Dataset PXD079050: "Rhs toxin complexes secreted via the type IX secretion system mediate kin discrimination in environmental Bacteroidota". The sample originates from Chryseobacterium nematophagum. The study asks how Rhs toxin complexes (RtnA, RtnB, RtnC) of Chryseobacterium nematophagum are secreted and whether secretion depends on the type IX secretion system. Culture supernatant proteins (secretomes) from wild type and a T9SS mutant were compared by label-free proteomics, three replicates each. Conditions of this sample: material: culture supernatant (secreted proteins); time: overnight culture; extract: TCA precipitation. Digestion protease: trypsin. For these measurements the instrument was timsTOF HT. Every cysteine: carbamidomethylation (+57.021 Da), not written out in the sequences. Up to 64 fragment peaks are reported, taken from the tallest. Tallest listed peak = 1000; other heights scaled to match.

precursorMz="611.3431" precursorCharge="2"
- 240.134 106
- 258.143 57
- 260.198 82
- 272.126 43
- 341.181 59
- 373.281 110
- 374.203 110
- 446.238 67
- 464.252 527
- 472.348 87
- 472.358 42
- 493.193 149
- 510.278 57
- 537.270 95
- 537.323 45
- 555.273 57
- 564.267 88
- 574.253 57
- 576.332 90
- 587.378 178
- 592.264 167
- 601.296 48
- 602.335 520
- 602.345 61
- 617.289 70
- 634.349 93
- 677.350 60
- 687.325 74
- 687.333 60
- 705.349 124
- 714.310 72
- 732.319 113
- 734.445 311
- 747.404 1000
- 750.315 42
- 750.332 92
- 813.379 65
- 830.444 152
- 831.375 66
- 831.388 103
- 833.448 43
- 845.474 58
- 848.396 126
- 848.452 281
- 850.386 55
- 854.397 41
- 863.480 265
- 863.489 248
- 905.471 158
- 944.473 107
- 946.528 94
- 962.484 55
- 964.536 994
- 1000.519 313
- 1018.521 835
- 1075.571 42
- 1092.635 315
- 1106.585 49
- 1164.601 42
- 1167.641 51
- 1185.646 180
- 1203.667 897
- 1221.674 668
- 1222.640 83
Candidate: EKTEFDVILK (99%)
Calculated mass: 1220.6653 Da | Precursor error: +5.2 ppm | Measured neutral mass: 1220.672 Da | Peptide ends: one end was not made by the enzyme | Residues the ladder does not order: none
Fragment matches:
260.198,y2
373.281,y3
472.348,y4
587.378,y5
734.445,y6
863.489,y7
964.536,y8
1092.635,y9
258.143,b2
750.332,b6
962.484,b8
1075.571,b9
845.474,y7-H2O
946.528,y8-H2O
240.134,b2-H2O
341.181,b3-H2O
617.289,b5-H2O
732.319,b6-H2O
831.388,b7-H2O
944.473,b8-H2O
602.335,p-H2O²⁺
1221.674,p
493.193,int TEFD